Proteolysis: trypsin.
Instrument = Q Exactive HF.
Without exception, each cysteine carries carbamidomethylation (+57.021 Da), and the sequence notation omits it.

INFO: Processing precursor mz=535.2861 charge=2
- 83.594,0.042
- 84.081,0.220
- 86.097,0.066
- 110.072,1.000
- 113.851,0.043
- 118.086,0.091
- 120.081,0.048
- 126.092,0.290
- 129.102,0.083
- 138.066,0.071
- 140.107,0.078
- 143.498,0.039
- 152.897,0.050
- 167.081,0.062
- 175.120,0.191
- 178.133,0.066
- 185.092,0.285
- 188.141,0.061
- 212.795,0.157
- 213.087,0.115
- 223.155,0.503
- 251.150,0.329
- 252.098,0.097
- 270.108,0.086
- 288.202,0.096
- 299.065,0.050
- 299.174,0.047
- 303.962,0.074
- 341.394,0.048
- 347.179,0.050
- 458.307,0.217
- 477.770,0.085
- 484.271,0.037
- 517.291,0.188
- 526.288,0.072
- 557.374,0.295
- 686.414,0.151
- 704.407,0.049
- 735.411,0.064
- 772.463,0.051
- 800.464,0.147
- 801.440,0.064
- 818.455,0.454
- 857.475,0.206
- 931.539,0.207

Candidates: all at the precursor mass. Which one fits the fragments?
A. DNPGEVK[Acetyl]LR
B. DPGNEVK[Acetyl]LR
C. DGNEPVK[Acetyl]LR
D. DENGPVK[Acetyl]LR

B, peptide DPGNEVK[Acetyl]LR. How many b and y ions match? 6 for A, 10 for B, 5 for C and 5 for D.

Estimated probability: 99%
Peak assignments: immonium L/I 86.097, immonium K(ac)-NH3 126.092, y1 175.120, a2 185.092, b2 213.087, b3-H2O 252.098, b3 270.108, y2 288.202, y3 458.307, y8++ 477.770, prec-H2O++ 526.288, y4 557.374, y5 686.414, y6 800.464, y7 857.475